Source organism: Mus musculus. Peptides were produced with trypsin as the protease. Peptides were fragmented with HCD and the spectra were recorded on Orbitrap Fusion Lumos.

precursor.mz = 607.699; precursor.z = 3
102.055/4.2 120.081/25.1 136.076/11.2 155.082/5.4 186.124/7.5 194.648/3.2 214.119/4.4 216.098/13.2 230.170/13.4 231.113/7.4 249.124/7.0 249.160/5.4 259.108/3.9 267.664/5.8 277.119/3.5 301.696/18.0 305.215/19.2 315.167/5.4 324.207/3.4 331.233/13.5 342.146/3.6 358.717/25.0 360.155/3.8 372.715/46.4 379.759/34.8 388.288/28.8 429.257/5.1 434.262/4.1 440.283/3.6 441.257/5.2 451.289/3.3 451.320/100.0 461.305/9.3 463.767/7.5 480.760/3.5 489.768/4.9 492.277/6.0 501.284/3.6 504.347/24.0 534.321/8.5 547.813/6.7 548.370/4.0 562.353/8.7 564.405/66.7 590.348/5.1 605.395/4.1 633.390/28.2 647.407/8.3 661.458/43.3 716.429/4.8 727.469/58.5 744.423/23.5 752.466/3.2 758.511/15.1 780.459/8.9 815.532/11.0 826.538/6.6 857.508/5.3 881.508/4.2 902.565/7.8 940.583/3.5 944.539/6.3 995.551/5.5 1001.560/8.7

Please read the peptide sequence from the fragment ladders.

For precursor m/z 607.699 and charge 3+: neutral mass 1820.075 Da.

Stepping through the y ions from the C-terminus, beginning from water plus a proton (19.018):
y1 451.320: +432.302 = K(+304.21)
y2 564.405: +113.085 = L/I
y3 727.469: +163.064 = Y
y4 826.538: +99.069 = V
y5 940.583: +114.045 = N
From the last y ion to the whole peptide (MH+): 880.50 = unidentified residues

For the b series, read from the N-terminus and start from a proton (1.007):
b2 504.347: +503.340 = a gap that could be A + K(+304.21)
b3 633.390: +129.043 = E
b4 780.459: +147.069 = F
b5 881.508: +101.049 = T
b6 995.551: +114.043 = N

Result: (503.340 Da)EFTNVYLK[+304.2071], incomplete where a mass is shown. L = Leu or Ile.

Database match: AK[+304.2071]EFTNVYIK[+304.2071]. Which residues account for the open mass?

Gap 503.340 -> AK[+304.2071] (503.339)
The whole peptide comes to 1820.069 Da, against 1820.075 measured.

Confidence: secure
Interpreted peaks: {"451.320": "y1", "564.405": "y2", "727.469": "y3", "826.538": "y4", "940.583": "y5", "504.347": "b2", "633.390": "b3", "780.459": "b4", "881.508": "b5", "441.257": "b5 2+", "995.551": "b6", "547.813": "b7 2+", "489.768": "b6-NH3 2+", "605.395": "a3", "752.466": "a4", "186.124": "NV-CO internal", "214.119": "NV internal", "216.098": "TN internal", "231.113": "FT-H2O internal", "249.124": "FT internal", "259.108": "EF-H2O internal", "277.119": "EF internal", "315.167": "TNV internal", "562.353": "K[+304.2071]E internal", "102.055": "imm(E)", "120.081": "imm(F)", "136.076": "imm(Y)", "305.215": "whole tag"}